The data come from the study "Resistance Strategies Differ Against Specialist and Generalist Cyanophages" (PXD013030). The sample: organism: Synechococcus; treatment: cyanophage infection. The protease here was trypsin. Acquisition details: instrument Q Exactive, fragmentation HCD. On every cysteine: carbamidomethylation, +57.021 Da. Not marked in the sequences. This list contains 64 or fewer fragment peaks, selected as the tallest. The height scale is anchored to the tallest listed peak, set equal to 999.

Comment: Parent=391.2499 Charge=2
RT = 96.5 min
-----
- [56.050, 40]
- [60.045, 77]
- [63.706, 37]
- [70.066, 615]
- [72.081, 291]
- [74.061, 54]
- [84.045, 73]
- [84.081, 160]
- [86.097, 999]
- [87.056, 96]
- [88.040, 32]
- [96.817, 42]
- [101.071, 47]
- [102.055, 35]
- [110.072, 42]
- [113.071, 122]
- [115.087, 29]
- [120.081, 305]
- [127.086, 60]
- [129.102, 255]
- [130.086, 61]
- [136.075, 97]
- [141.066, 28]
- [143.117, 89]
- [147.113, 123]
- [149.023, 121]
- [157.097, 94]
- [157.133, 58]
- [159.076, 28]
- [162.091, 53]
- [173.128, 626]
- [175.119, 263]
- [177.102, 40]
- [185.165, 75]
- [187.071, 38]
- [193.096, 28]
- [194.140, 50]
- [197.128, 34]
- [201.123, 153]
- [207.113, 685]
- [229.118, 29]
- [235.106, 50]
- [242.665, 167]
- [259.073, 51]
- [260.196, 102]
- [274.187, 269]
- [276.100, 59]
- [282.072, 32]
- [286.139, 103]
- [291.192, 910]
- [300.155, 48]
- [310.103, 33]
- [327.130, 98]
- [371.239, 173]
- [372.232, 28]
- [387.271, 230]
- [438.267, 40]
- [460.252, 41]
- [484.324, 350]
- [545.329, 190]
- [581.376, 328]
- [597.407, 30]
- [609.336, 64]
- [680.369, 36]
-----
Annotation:
60.045 → a1+
70.066 → Imm-P
72.081 → Imm-V
86.097 → Imm-L/I
173.128 → a2+
175.119 → y1+
201.123 → b2+
242.665 → y4++
274.187 → y2+
291.192 → y5++
387.271 → y3+
484.324 → y4+
581.376 → y5+
Candidate: SLPPLVR (95%)
Molecular formula: C36H64N10O9; Explained intensity: 55%; Bond coverage: 5 of 6; Precursor neutral mass: 780.485 Da; Order not shown by the fragments: S1-L2